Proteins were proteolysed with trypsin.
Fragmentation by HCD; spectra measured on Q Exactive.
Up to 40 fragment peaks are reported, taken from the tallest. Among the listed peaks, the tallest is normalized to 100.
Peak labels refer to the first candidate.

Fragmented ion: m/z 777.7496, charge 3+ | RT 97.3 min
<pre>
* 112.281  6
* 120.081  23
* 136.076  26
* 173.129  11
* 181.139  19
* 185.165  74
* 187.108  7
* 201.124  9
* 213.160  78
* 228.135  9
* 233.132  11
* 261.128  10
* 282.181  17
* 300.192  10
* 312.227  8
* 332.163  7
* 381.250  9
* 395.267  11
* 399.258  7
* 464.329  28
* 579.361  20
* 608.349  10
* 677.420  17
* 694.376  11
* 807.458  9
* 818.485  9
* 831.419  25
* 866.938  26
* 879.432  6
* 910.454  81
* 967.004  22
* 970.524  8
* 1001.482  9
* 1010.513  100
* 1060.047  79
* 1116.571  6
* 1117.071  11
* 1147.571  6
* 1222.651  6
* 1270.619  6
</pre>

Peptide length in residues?
22 residues long.

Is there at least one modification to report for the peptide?
Yes; a heavy SILAC label on R10 and a heavy SILAC label on R22.

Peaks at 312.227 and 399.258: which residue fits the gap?
Subtraction gives 87.031, which matches the residue mass of serine (S) (87.032).

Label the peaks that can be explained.
1010.513 → y19++
910.454 → y17++
1060.047 → y20++
213.160 → b2
185.165 → a2
464.329 → y4
866.938 → y16++
136.076 → imm Y
831.419 → y15++
967.004 → y18++
579.361 → y5
181.139 → y1
282.181 → LVS-H2O internal
694.376 → y6
1117.071 → y21++ M+1
173.129 → SL-CO internal
300.192 → LVS internal
381.250 → b4-H2O
807.458 → y7
201.124 → SL internal
970.524 → y8
312.227 → b3
187.108 → VS internal
399.258 → b4
1116.571 → y21++
1270.619 → y11

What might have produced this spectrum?
1. VLVSLSAGGR[Label:13C(6)]DEGNYLDDALVR[Label:13C(6)], probability 0.99

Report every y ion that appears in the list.
y1, y4, y5, y6, y7, y8, y11, y15, y16, y17, y18, y19, y20 and y21.

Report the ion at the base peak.
m/z 1010.513 represents y19++, namely the last 19 residues (SLSAGGRDEGNYLDDALVR), charge 2+.